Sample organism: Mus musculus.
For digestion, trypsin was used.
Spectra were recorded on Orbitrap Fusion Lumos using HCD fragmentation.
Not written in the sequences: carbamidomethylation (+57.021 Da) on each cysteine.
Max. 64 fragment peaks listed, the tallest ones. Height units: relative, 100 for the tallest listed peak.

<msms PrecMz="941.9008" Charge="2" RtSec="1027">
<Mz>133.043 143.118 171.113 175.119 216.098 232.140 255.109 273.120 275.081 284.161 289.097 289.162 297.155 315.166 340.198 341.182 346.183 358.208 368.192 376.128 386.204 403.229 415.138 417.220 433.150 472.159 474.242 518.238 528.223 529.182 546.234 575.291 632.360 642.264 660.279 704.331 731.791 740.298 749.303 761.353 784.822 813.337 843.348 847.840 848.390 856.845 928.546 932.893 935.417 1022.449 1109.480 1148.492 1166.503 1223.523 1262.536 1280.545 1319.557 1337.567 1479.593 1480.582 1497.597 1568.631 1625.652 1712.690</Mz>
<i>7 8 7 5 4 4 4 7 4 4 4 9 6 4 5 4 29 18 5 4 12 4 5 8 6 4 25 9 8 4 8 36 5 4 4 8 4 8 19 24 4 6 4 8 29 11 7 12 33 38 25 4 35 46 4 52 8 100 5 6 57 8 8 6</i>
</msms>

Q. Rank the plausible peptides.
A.
1) GLSGACGGGGSSSSGETGAGGGR | secure

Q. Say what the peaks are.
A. 1337.567 y17; 1497.597 y18; 1280.545 y16; 1223.523 y15; 1022.449 y12; 575.291 y7; 1166.503 y14; 935.417 y11; 346.183 y4; 848.390 y10; 1109.480 y13; 474.242 y6; 761.353 y9; 749.303 y18(2+); 358.208 a5; 386.204 b5; 932.893 precursor-H2O(2+); 856.845 y21(2+); 518.238 a6; 289.162 y3; 417.220 y5; 740.298 y18-H2O(2+); 704.331 y8; 528.223 b6-H2O; 143.118 a2; 1625.652 y20; 1319.557 y17-H2O; 546.234 b6; 847.840 y21-H2O(2+); 1568.631 y19; 171.113 b2; 133.043 imm. C(cam); 297.155 b4-H2O; 813.337 y20(2+); 1480.582 y18-NH3; 1712.690 y21; 368.192 b5-H2O; 175.119 y1; 1479.593 y18-H2O; 232.140 y2; 784.822 y19(2+); 660.279 b8; 843.348 b11-H2O; 315.166 b4; 216.098 internal SGA; 275.081 internal CGG; 1262.536 y16-H2O; 642.264 b8-H2O; 376.128 internal SGAC; 289.097 internal GAC; 1148.492 y14-H2O

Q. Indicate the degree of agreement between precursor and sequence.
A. Calculated m/z: 941.9008; error: 0.0 ppm.

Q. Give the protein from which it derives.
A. BLOC-1-related complex subunit 6 (Borcs6, Q9D6W8), residues 176 to 198.

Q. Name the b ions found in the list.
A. b2, b4, b5, b6 and b8.